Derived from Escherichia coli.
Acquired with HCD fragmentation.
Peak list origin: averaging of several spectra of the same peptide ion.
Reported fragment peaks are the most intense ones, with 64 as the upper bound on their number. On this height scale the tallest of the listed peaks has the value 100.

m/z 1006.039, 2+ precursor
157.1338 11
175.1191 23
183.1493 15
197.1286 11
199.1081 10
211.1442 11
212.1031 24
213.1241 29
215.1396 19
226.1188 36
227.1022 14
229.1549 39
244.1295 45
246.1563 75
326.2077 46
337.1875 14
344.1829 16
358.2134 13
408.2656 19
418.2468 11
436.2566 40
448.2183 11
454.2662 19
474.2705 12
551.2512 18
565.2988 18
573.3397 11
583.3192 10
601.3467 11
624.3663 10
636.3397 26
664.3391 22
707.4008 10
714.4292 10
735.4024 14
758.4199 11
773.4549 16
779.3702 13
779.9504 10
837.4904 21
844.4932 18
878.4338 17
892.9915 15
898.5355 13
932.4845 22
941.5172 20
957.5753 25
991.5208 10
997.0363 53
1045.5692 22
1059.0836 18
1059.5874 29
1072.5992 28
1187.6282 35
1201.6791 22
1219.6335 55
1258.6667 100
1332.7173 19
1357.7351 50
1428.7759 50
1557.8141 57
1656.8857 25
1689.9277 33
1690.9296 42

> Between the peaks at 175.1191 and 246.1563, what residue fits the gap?
The spacing of 71.0372 matches alanine (A), whose residue mass is 71.0371.

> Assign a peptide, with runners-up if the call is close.
1. EPKVEAVADDLASLVLDAR | high, 99%

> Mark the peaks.
y1	175.1191
a2	199.1081
b2	227.1022
y2	246.1563
b3-H2O	337.1875
b4-H2O	436.2566
b4	454.2662
y4	474.2705
b5-H2O	565.2988
y5	573.3397
int(PKVEAV)	624.3663
b6-H2O	636.3397
b7-H2O	735.4024
y7	773.4549
y8	844.4932
y17 2+	892.9915
y18 2+	941.5172
y9	957.5753
prec-H2O 2+	997.0363
y10	1072.5992
y11	1187.6282
y12	1258.6667
y13	1357.7351
y14	1428.7759
y15	1557.8141
y16	1656.8857